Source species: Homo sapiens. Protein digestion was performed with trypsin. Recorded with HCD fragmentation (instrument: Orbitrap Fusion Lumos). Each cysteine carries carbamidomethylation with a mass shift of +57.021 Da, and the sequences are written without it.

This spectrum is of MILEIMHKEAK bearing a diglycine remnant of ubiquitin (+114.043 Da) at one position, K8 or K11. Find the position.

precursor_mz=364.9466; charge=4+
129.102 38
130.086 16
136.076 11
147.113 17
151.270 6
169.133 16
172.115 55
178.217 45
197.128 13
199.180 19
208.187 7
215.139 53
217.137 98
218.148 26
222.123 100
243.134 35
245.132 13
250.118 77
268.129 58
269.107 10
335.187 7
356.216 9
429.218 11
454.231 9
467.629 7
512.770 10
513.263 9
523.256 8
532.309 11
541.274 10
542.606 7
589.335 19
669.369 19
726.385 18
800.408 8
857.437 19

MILEIMHK[+114.0429]EAK, modified at K8. On the basis of y1 at 147.113 and y2 at 218.148, the site that fits is K8, not K11.

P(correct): 0.99
Interpreted peaks: y1 +K (147.11) | y2 +A (218.15) | y4 +K[+114.0429]E (589.34) | y5 +H (726.39) | y6 +M (857.44) | y6++ (429.22) | b2 +MI (245.13) | y1-H2O (129.10) | y1-NH3 (130.09) | y8-H2O++ (541.27) | a2 (217.14) | internal-ILE (356.22)